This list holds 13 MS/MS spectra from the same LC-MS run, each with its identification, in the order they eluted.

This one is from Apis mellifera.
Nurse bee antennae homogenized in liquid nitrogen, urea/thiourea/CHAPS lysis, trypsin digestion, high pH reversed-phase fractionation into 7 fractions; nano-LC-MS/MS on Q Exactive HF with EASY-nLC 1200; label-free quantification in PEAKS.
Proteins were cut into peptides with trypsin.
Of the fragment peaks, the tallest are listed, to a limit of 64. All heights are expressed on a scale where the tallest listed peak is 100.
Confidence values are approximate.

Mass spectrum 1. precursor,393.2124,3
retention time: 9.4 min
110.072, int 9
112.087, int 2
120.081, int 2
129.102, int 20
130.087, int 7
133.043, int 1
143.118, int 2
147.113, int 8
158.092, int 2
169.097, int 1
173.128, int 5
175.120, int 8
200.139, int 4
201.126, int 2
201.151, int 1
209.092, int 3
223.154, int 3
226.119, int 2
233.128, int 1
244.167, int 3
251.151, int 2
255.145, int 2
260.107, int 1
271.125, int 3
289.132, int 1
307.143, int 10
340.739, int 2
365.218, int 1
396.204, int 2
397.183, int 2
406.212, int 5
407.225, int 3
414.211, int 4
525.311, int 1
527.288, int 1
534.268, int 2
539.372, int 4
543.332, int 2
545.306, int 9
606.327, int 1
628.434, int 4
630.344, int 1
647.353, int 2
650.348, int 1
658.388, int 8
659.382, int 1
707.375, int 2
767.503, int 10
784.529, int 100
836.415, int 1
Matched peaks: 129.10 = y1-H2O | 307.14 = y2 | 147.11 = y1 | 130.09 = y1-NH3 | 406.21 = y3 | 707.38 = y6 | 289.13 = y2-H2O | 133.04 = imm. C(cam) | 836.42 = y7 | 606.33 = y5
Possible peptides:
1) VNKETSIVC(cam)K (prob. 90%)
Protein's organism: Apis mellifera | Measured neutral mass: 1176.615 Da

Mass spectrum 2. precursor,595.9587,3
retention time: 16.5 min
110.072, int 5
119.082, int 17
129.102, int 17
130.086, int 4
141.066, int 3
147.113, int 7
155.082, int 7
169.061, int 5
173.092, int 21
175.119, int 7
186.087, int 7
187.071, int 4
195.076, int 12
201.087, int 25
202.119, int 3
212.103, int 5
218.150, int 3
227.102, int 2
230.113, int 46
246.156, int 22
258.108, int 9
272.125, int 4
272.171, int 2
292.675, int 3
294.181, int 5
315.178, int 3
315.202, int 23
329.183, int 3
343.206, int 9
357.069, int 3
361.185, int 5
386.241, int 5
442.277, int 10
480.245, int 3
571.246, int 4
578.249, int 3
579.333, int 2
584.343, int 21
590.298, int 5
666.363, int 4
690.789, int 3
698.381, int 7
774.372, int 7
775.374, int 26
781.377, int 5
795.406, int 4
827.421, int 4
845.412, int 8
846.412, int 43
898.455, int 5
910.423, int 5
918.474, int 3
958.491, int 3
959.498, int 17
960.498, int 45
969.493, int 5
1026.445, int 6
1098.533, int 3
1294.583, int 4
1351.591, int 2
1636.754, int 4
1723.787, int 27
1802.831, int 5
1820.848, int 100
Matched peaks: 315.20 = y3 | 584.34 = y6 | 129.10 = y1-H2O | 698.38 = y7 | 147.11 = y1 | 186.09 = b2 | 386.24 = y4 | 590.30 = y12-H2O(2+) | 969.49 = y10 | 898.46 = y9 | 169.06 = b2-NH3 | 827.42 = y8 | 571.25 = b7-H2O | 130.09 = y1-NH3 | 218.15 = y2 | 292.68 = y6(2+) | 1098.53 = y11
Possible peptides:
1) ANSGSTAVEAAENPTAPAK (prob. 99%)
Protein's organism: Apis mellifera | Measured neutral mass: 1784.854 Da
Looks chimeric with: AEAEGVPSGERPTGEDESHVAPR (4+), giving 175.12 = y1 | 201.09 = b2 | 272.13 = b3 | 272.17 = y2 | 343.21 = y3 | 442.28 = y4 | 579.33 = y5 | 666.36 = y6 | 795.41 = y7 | 1636.75 = y15 | 1723.79 = y16 | 1820.85 = y17

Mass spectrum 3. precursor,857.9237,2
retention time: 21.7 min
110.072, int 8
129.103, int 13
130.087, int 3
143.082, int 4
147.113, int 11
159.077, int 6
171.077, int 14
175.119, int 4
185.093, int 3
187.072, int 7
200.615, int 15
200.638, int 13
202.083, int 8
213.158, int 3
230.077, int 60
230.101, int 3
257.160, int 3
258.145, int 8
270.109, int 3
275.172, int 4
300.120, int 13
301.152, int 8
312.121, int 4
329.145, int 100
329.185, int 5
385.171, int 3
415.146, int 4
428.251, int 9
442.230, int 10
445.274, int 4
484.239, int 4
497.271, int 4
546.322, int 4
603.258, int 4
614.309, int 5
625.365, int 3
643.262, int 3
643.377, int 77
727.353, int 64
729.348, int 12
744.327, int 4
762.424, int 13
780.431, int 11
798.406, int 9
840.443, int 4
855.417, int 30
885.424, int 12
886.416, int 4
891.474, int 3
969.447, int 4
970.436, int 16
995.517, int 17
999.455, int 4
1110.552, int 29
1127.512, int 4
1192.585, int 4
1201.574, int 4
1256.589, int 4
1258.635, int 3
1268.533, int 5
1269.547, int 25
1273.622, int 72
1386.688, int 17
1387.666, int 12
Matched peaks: 329.15 = b3 | 643.38 = y6 | 1273.62 = y11 | 230.08 = b2 | 1110.55 = y10 | 995.52 = y9 | 1386.69 = y12 | 762.42 = y7-H2O | 129.10 = y1-H2O | 780.43 = y7 | 147.11 = y1 | 442.23 = b4 | 428.25 = y4-NH3 | 301.15 = a3 | 258.15 = y2-NH3 | 202.08 = a2 | 110.07 = imm. H | 159.08 = internal TG | 1256.59 = y11-NH3 | 312.12 = b3-NH3 | 275.17 = y2 | 445.27 = y4 | 497.27 = internal PTGLQ | 546.32 = y5 | 625.37 = y6-H2O | 130.09 = y1-NH3 | 891.47 = y8-NH3 | 257.16 = y2-H2O | 213.16 = internal VI
Possible peptides:
1) NDVIYDSQHPTGLQK (prob. 99%)
Protein's organism: Apis mellifera | Measured neutral mass: 1713.833 Da

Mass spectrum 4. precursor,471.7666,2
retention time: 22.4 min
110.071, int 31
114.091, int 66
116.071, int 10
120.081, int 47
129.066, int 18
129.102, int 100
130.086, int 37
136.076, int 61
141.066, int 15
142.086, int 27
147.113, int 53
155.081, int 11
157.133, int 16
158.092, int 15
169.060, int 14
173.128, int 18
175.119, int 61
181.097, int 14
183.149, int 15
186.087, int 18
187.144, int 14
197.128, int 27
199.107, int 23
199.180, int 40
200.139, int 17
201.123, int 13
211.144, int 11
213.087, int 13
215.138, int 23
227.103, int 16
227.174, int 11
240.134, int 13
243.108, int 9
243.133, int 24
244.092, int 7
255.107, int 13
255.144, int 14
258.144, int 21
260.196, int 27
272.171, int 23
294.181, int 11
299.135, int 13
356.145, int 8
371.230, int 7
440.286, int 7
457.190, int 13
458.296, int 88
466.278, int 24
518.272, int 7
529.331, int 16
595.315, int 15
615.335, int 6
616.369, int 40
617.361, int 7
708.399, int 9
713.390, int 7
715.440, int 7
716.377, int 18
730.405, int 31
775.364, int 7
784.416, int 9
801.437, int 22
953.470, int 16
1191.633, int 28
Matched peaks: 129.10 = y1-H2O | 458.30 = y4 | 114.09 = a1 | 147.11 = y1 | 616.37 = y6 | 130.09 = y1-NH3 | 730.41 = y7 | 260.20 = y2 | 142.09 = b1 | 801.44 = y8 | 529.33 = y5 | 784.42 = y8-NH3 | 440.29 = y4-H2O | 713.39 = y7-NH3
Possible peptides:
1) (ac)-VANSAPTLK (prob. 99%)
Protein's organism: Apis mellifera | Measured neutral mass: 941.519 Da

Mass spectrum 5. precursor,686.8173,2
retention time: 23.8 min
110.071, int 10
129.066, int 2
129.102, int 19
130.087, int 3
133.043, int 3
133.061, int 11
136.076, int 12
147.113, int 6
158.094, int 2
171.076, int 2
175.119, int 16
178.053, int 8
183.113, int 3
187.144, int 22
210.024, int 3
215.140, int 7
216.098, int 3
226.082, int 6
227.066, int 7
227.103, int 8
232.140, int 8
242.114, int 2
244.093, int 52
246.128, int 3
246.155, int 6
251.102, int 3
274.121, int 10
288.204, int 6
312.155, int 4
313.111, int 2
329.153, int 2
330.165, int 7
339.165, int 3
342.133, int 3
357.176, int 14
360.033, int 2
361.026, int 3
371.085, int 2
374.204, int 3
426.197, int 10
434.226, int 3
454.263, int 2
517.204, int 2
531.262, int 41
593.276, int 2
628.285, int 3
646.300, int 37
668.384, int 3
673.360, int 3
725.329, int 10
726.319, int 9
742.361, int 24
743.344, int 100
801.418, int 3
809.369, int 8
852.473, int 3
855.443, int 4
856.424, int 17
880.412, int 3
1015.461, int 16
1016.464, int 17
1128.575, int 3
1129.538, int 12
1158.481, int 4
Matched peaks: 646.30 = y6 | 187.14 = a2 | 129.10 = y1-H2O | 136.08 = imm. Y | 809.37 = y7 | 330.17 = b3 | 215.14 = b2 | 147.11 = y1 | 1158.48 = y10 | 312.16 = b3-H2O | 628.29 = y6-H2O | 880.41 = y8 | 130.09 = y1-NH3 | 434.23 = y4
Possible peptides:
1) TLDYAYPDEASK (prob. 99%)
Protein's organism: Apis mellifera | Measured neutral mass: 1371.620 Da

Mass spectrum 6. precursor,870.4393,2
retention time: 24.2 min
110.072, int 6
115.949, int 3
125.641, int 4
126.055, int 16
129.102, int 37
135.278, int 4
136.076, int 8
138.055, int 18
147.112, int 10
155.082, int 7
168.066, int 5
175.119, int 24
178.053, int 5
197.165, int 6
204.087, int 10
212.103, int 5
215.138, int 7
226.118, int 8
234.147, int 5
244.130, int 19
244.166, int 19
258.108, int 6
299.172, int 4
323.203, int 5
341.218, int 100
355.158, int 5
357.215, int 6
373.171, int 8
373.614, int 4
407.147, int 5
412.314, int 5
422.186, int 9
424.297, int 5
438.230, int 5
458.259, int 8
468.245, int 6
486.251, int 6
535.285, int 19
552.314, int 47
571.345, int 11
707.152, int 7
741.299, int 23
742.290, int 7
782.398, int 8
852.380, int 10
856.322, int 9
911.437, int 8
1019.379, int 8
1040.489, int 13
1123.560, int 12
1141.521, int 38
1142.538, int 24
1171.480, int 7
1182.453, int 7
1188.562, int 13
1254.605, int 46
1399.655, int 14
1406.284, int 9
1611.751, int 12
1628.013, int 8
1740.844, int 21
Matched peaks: 341.22 = y3 | 552.31 = y5 | 1254.61 = y11 | 1141.52 = y10 | 129.10 = y1-H2O | 535.29 = y5-NH3 | 244.17 = y2 | 244.13 = b2 | 1399.66 = b12 | 1188.56 = b10 | 1040.49 = y9 | 1611.75 = y14 | 147.11 = y1 | 226.12 = b2-H2O | 782.40 = y7 | 458.26 = a4 | 373.17 = b3 | 911.44 = y8 | 215.14 = internal LT | 486.25 = b4 | 468.25 = b4-H2O | 438.23 = y4-NH3 | 212.10 = internal PN | 355.16 = b3-H2O
Possible peptides:
1) KDEILTEEETPNPPK (prob. 99%)
Protein's organism: Apis mellifera | Measured neutral mass: 1738.864 Da

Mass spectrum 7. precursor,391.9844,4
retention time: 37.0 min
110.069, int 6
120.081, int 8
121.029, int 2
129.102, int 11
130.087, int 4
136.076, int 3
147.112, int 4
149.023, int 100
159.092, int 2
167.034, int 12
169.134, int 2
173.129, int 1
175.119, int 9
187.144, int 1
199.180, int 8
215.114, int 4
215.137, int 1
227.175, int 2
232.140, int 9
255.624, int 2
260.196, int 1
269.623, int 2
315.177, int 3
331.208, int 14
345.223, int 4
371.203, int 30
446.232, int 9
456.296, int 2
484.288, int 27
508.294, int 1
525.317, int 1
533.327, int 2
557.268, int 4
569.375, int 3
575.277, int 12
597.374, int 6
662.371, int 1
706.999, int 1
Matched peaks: 232.14 = y2 | 175.12 = y1 | 215.11 = y2-NH3 | 345.22 = y3 | 533.33 = y9(2+) | 662.37 = y11(2+)
Possible peptides:
1) KIEEPERKPLIGR (prob. 90%)
Protein's organism: Apis mellifera | Measured neutral mass: 1563.908 Da
Looks chimeric with: RVDLIEDVGR (3+), giving 331.21 = y3 | 371.20 = b3 | 446.23 = y4 | 484.29 = b4 | 575.28 = y5 | 597.37 = b5

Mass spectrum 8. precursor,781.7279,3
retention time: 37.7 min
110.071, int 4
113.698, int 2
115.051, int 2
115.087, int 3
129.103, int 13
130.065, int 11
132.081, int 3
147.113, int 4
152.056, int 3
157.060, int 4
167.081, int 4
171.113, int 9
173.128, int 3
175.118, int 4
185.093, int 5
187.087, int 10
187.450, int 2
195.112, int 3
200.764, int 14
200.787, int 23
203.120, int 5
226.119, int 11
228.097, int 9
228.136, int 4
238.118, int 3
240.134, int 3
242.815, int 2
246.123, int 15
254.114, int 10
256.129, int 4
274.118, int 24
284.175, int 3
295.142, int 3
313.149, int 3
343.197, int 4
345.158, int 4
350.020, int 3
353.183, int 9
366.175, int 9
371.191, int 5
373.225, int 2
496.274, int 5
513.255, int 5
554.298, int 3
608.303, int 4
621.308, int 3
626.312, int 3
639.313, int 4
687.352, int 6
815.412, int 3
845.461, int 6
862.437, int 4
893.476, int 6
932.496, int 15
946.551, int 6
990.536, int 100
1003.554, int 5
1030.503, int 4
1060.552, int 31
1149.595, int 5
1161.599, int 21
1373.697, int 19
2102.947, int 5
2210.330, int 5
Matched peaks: 990.54 = y9 | 274.12 = b2 | 1373.70 = y13 | 246.12 = a2 | 129.10 = y1-H2O | 353.18 = internal PSAP | 687.35 = y13(2+) | 893.48 = y8 | 371.19 = internal PSSV | 147.11 = y1 | 110.07 = imm. H | 345.16 = b3 | 256.13 = internal APS | 554.30 = y5 | 313.15 = internal PQS | 284.18 = y2 | 238.12 = internal APS-H2O
Possible peptides:
1) SWAPSSVPSAPQSAPPELAAQHK (prob. 90%)
Protein's organism: Apis mellifera | Measured neutral mass: 2342.162 Da

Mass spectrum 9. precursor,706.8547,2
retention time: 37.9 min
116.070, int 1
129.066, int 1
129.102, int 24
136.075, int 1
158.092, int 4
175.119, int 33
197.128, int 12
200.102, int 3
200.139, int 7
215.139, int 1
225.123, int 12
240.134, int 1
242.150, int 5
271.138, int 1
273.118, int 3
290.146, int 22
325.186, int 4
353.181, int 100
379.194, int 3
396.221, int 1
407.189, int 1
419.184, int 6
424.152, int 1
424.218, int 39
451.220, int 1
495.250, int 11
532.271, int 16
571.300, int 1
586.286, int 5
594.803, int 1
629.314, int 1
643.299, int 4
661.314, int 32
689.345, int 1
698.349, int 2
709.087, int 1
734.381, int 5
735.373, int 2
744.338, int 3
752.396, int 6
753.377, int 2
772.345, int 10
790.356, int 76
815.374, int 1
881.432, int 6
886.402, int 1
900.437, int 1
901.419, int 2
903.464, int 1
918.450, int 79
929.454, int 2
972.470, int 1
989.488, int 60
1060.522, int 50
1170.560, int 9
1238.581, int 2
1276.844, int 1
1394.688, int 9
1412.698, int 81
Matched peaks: 353.18 = b3 | 1412.70 = prec | 918.45 = y7 | 790.36 = y6 | 989.49 = y8 | 1060.52 = y9 | 424.22 = b4 | 175.12 = y1 | 661.31 = y5 | 290.15 = y2 | 532.27 = y4 | 197.13 = a2 | 225.12 = b2 | 772.35 = y6-H2O | 200.14 = internal AK | 752.40 = b7 | 881.43 = b8 | 419.18 = y3 | 586.29 = y10-NH3(2+) | 242.15 = internal LQ | 734.38 = b7-H2O | 325.19 = a3 | 643.30 = y5-H2O | 158.09 = y1-NH3 | 200.10 = internal QA | 273.12 = y2-NH3 | 901.42 = y7-NH3 | 1238.58 = b11 | 407.19 = b4-NH3 | 451.22 = y7-NH3(2+) | 396.22 = a4 | 900.44 = y7-H2O | 972.47 = y8-NH3 | 271.14 = internal QAA
Possible peptides:
1) (pyro)-QLQAAKEELEDR (prob. 99%)
Protein's organism: Apis mellifera | Measured neutral mass: 1411.695 Da

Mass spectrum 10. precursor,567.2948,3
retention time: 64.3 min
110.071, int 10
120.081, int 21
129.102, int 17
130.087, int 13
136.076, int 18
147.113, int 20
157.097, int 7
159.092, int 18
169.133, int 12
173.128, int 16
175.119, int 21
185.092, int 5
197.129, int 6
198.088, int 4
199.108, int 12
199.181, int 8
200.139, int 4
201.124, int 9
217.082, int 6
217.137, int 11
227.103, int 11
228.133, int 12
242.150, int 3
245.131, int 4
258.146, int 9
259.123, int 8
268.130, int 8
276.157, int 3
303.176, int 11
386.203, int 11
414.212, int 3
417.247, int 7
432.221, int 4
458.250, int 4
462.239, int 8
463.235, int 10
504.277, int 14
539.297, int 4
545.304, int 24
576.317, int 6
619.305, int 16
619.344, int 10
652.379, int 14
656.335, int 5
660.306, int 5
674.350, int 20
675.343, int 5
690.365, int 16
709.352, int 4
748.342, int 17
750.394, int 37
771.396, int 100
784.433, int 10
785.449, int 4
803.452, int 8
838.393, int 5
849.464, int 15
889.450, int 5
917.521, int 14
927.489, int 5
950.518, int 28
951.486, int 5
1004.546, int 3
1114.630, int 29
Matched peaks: 771.40 = y6 | 545.30 = y4 | 175.12 = y1 | 674.35 = y5 | 303.18 = y2 | 217.14 = a2 | 386.20 = y6(2+) | 927.49 = y8 | 660.31 = b6 | 656.34 = y5-H2O | 245.13 = b2 | 432.22 = y3 | 414.21 = y3-H2O
Possible peptides:
1) LMDVSNLGVPEIEQR (prob. 99%)
Protein's organism: Apis mellifera | Measured neutral mass: 1698.863 Da
Looks chimeric with: LEHTLDELEDSLER (3+), giving 417.25 = y3 | 504.28 = y4 | 619.31 = y5 | 709.35 = b6 | 748.34 = y6 | 838.39 = b7

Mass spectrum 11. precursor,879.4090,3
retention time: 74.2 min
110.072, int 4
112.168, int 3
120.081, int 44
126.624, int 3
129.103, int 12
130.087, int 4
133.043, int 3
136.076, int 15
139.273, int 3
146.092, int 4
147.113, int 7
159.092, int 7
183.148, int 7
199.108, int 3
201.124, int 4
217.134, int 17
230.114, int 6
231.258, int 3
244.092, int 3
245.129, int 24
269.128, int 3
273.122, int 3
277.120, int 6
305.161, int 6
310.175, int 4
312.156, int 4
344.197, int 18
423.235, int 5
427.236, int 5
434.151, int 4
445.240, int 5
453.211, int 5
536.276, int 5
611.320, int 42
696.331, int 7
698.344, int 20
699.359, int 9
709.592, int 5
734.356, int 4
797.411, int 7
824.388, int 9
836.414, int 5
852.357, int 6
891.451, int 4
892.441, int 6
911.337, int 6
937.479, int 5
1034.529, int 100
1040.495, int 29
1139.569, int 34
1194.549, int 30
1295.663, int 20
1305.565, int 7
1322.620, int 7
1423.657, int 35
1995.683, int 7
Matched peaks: 1034.53 = y9 | 120.08 = imm. F | 1423.66 = y12 | 1194.55 = y10 | 245.13 = a3 | 344.20 = internal VPF | 136.08 = imm. Y | 824.39 = y7 | 1322.62 = y11 | 696.33 = y6 | 852.36 = b8-H2O | 230.11 = internal TQ | 305.16 = y2-NH3 | 937.48 = y8 | 423.24 = y3 | 201.12 = internal VT | 273.12 = b3 | 133.04 = imm. C(cam)
Possible peptides:
1) GSQYYDGVPFVTQC(cam)PIQEGSTFR (prob. 90%)
Measured neutral mass: 2635.205 Da

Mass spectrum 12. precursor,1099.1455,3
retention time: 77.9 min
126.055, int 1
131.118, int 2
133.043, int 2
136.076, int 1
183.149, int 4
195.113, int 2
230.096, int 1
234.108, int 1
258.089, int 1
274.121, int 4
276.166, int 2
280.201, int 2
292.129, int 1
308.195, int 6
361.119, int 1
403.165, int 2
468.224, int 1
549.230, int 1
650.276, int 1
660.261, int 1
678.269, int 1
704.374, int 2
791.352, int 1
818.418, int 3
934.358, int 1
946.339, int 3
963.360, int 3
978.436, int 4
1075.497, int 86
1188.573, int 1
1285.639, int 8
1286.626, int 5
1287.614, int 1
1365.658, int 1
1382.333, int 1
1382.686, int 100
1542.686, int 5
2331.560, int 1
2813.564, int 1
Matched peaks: 1382.69 = y11 | 1075.50 = y8 | 1285.64 = y10 | 308.20 = internal PPI | 978.44 = y7 | 274.12 = b2 | 963.36 = b8 | 818.42 = y6 | 946.34 = b8-NH3 | 133.04 = imm. C(cam) | 704.37 = y5 | 195.11 = internal PP | 403.17 = b3 | 276.17 = y2 | 549.23 = internal PYSNS | 678.27 = internal PYSNSE | 1365.66 = y11-NH3 | 136.08 = imm. Y | 258.09 = internal C(cam)P | 361.12 = internal C(cam)EA | 230.10 = internal C(cam)P-CO | 1188.57 = y9 | 468.22 = internal LC(cam)PP
Possible peptides:
1) LC(cam)EATC(cam)NNPYSNSELC(cam)PPIPC(cam)NWEITR (prob. 90%)
Protein's organism: Apis mellifera | Measured neutral mass: 3294.415 Da

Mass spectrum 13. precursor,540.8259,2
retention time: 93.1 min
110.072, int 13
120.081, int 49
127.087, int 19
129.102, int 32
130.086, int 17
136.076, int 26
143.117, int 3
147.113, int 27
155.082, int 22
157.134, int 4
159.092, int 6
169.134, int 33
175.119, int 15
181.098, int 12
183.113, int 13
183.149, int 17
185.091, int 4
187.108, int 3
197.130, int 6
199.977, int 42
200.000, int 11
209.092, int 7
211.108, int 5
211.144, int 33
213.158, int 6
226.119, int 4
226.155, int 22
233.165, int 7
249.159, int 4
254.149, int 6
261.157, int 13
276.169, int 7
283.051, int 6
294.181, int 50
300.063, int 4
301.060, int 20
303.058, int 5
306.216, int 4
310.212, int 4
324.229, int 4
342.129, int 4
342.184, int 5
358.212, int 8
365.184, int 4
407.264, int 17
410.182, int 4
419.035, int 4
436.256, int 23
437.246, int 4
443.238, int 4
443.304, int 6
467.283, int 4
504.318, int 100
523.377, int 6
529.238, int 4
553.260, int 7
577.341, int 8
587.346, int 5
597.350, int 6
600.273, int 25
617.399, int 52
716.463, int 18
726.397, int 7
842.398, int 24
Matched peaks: 504.32 = y4 | 617.40 = y5 | 294.18 = y2 | 120.08 = imm. F | 129.10 = y1-H2O | 147.11 = y1 | 716.46 = y6 | 407.26 = y3 | 130.09 = y1-NH3 | 183.11 = a2 | 358.21 = internal PLF | 577.34 = b6 | 276.17 = y2-H2O | 254.15 = internal VGP | 211.11 = b2 | 310.21 = internal PVL | 324.23 = internal LPL | 365.18 = b4
Possible peptides:
1) (pyro)-QVGPVLPLFK (prob. 99%)
Protein's organism: Apis mellifera | Measured neutral mass: 1079.637 Da